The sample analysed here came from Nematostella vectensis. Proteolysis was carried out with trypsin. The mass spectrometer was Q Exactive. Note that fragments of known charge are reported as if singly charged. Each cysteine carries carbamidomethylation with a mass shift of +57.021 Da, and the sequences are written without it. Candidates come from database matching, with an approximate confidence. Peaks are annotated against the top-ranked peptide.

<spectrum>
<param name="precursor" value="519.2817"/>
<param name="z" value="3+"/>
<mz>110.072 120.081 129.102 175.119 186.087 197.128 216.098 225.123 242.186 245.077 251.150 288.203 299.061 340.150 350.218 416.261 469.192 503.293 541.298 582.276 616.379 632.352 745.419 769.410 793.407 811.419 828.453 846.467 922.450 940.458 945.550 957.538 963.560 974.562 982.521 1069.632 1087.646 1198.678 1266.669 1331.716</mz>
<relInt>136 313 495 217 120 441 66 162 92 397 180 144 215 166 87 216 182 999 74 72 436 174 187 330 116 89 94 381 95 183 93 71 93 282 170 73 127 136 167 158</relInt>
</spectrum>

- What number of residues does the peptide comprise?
  13 residues.

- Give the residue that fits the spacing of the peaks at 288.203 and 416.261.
  A difference of 128.058 is observed; it matches glutamine (Q), residue mass 128.059.

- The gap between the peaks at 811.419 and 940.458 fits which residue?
  The peaks are 129.039 apart, matching glutamate (E) with residue mass 129.043.

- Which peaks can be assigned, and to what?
    175.119 y1 +R
  288.203 y2 +L
  416.261 y3 +Q
  503.293 y4 +S
  616.379 y5 +L
  745.419 y6 +E
  846.467 y7 +T
  974.562 y8 +K
  1087.646 y9 +L
  1331.716 y11 +DE
  225.123 b2 +[Gln->pyro-Glu]-QL
  340.150 b3 +D
  469.192 b4 +E
  582.276 b5 +L
  811.419 b7 +KT
  940.458 b8 +E
  828.453 y7-H2O
  957.538 y8-NH3
  1069.632 y9-H2O
  1198.678 y10-H2O
  793.407 b7-H2O
  922.450 b8-H2O
  197.128 a2
  216.098 int. SQ
  242.186 int. LK
  245.077 int. DE

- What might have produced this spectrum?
  #1 [Gln->pyro-Glu]-QLDELKTELSQLR (prob. 0.99)

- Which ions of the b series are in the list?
  b2, b3, b4, b5, b7 and b8.

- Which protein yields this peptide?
  Large ribosomal subunit protein uL29 (NEMVEDRAFT_v1g246818, A7SQT2), residues 20 to 32.

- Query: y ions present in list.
  y1, y2, y3, y4, y5, y6, y7, y8, y9 and y11.

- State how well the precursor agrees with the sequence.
  The calculated m/z equals 519.2824; accordingly, the error equals -1.3 ppm.